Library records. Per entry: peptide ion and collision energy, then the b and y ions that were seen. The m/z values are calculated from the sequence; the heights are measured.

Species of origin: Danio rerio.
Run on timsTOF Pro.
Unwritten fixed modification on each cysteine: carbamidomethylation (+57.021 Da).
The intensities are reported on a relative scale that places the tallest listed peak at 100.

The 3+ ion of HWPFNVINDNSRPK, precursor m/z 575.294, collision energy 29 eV
301.174 34 y5²⁺
472.251 15 y8²⁺
487.299 59 y4
568.267 66 b4
601.342 49 y5
652.341 79 y11²⁺
682.310 100 b5
700.868 57 y12²⁺
781.378 16 b6
830.411 66 y7
943.496 57 y8

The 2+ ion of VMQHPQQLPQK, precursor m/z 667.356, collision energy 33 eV
275.171 21 y2
359.175 20 b3
372.224 100 y3
485.308 10 y4
496.234 38 b4
593.286 7 b5
613.367 6 y5
721.345 11 b6
741.425 8 y6
838.478 21 y7
849.404 6 b7
962.488 7 b8
975.537 5 y8
1103.596 5 y9
1187.599 3 b10

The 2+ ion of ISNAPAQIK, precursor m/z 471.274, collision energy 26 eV
260.197 12 y2
315.166 11 b3
386.203 20 b4
388.255 9 y3
459.293 28 y4
483.256 6 b5
554.293 6 b6
556.345 100 y5
627.382 41 y6
682.352 16 b7
741.425 22 y7
795.436 2 b8
828.457 62 y8

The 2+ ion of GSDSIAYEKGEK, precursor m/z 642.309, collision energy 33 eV
461.272 38 y4
531.241 32 b6
590.314 45 y5
753.378 100 y6
823.347 58 b8
824.415 54 y7
937.499 38 y8
1024.531 15 y9
1137.506 15 b11